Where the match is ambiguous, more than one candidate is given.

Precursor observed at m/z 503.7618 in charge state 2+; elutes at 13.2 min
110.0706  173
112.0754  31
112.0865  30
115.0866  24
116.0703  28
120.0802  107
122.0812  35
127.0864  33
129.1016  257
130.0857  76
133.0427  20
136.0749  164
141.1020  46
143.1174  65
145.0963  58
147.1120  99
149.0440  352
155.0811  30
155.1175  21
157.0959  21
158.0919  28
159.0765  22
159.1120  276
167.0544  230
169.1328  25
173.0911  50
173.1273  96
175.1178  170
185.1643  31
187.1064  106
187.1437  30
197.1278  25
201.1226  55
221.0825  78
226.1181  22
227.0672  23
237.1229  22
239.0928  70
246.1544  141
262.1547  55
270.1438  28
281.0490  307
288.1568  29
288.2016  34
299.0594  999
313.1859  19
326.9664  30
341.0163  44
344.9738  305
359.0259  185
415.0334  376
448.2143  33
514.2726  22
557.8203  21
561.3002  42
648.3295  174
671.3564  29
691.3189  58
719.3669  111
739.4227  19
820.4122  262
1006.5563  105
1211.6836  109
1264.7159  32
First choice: SVTASLSDAR (99%)
Calculated mass: 1005.5091 Da
Intensity explained: 22%
Bond coverage: 7 of 9
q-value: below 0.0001
Measured neutral mass: 1005.509 Da
Stretches of unproven order: S1-V2, S7-D8
Peak identities:
110.0706  173 [none]
112.0754  31 [none]
112.0865  30 [immonium R-NH3]
115.0866  24 [none]
116.0703  28 [none]
120.0802  107 [none]
122.0812  35 [none]
127.0864  33 [none]
129.1016  257 [none]
130.0857  76 [none]
133.0427  20 [none]
136.0749  164 [none]
141.1020  46 [none]
143.1174  65 [none]
145.0963  58 [none]
147.1120  99 [none]
149.0440  352 [none]
155.0811  30 [none]
155.1175  21 [none]
157.0959  21 [none]
158.0919  28 [y1-NH3+]
159.0765  22 [none]
159.1120  276 [a2+]
167.0544  230 [none]
169.1328  25 [none]
173.0911  50 [none]
173.1273  96 [none]
175.1178  170 [y1+]
185.1643  31 [none]
187.1064  106 [b2+]
187.1437  30 [none]
197.1278  25 [none]
201.1226  55 [none]
221.0825  78 [none]
226.1181  22 [none]
227.0672  23 [none]
237.1229  22 [none]
239.0928  70 [none]
246.1544  141 [y2+]
262.1547  55 [none]
270.1438  28 [b3-H2O+]
281.0490  307 [none]
288.1568  29 [b3+]
288.2016  34 [none]
299.0594  999 [none]
313.1859  19 [none]
326.9664  30 [none]
341.0163  44 [none]
344.9738  305 [none]
359.0259  185 [none]
415.0334  376 [none]
448.2143  33 [y4+]
514.2726  22 [none]
557.8203  21 [none]
561.3002  42 [y5+]
648.3295  174 [y6+]
671.3564  29 [none]
691.3189  58 [none]
719.3669  111 [y7+]
739.4227  19 [none]
820.4122  262 [y8+]
1006.5563  105 [none]
1211.6836  109 [none]
1264.7159  32 [none]

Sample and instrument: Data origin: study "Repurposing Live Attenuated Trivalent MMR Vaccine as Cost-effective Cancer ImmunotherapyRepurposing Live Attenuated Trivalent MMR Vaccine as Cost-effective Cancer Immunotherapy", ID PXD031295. Sample organism: Mus musculus. Experimental condition: strain: Hepa 1-6 syngeneic tumor; material: tumor tissue, formalin-fixed paraffin-embedded. Protease for the digest: trypsin. The spectra were recorded on Orbitrap Exploris 480.